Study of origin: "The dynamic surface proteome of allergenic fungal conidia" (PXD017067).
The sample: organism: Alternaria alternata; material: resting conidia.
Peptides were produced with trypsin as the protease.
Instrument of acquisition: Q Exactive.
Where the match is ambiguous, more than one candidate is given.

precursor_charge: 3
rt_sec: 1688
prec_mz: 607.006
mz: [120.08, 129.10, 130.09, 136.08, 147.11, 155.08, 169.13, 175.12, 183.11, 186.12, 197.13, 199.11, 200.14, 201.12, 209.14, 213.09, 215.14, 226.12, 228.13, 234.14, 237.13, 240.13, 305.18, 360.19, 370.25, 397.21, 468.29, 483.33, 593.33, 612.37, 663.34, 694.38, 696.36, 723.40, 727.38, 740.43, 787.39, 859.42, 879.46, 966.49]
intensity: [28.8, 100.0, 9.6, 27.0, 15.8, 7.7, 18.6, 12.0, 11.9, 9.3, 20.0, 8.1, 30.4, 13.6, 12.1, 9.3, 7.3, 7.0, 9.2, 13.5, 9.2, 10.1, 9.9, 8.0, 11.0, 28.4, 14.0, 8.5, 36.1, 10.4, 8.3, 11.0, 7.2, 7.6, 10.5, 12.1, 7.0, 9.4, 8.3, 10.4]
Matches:
  AAKVLEQLSGQTPVYSK | 0.98
PTMs: none
Calculated mass: 1817.9887 Da
Explained intensity: 54%
Backbone bonds with an ion: 11 of 16
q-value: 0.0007
Observed mass: 1817.996 Da
Stretches of unproven order: A1-V4, G10-Q11, P13-V14
Fragment matches: 129.10 y1-H2O | 130.09 y1-NH3 | 136.08 Y immonium | 147.11 y1 | 199.11 y3++ | 234.14 y2 | 360.19 PVY internal | 370.25 b4 | 397.21 y3 | 483.33 b5 | 593.33 y5 | 612.37 b6 | 694.38 y6 | 723.40 b7-NH3 | 740.43 b7 | 879.46 y8 | 966.49 y9